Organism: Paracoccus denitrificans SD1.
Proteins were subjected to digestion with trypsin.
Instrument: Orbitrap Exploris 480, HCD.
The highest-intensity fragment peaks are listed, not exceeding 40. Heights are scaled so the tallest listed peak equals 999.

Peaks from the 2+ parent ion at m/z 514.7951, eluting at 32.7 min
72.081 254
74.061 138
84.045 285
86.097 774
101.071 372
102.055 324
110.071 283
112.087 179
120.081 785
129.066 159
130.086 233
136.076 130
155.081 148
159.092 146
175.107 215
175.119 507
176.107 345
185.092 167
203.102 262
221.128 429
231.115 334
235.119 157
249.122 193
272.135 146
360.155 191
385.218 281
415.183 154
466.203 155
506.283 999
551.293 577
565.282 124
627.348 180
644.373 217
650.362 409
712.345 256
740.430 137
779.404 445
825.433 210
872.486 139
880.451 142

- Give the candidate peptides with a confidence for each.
  RLDEILNR (99%)

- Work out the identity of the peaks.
  immonium E-H2O (84.045); immonium L/I (86.097); immonium E (102.055); immonium R-NH3 (112.087); y(1) (175.119); b(4)-NH3^2+ (249.122); y(2)-NH3 (272.135); b(3) (385.218); prec-NH3^2+ (506.283); b(5) (627.348); y(5) (644.373); b(6) (740.430); y(7) (872.486)
Further peaks fit a co-eluting peptide: FTEVGYVGR/2 at m/z 514.26, with y(5) (551.293); y(6) (650.362); y(7) (779.404); y(8) (880.451)